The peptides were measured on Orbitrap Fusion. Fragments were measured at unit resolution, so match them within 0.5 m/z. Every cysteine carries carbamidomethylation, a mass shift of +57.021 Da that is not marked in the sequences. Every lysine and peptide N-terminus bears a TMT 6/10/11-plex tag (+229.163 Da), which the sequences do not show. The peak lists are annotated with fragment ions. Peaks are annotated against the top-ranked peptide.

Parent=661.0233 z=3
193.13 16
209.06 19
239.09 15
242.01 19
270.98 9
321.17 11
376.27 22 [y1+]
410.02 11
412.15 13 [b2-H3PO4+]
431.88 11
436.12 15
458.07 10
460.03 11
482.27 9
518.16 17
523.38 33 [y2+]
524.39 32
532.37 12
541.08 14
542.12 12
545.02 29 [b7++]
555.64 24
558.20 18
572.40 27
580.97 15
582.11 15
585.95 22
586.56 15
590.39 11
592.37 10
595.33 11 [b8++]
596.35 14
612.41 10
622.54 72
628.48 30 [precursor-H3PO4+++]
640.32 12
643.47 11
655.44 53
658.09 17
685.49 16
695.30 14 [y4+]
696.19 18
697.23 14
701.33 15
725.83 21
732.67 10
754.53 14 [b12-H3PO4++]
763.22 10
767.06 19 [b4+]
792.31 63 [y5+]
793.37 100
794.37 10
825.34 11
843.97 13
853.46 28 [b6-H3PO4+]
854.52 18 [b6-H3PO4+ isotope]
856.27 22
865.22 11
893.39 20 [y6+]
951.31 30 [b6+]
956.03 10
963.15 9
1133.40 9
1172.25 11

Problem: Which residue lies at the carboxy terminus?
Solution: That is lysine (K).

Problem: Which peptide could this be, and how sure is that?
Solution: LS(ph)EQLAHTPTAFK (prob. 98%)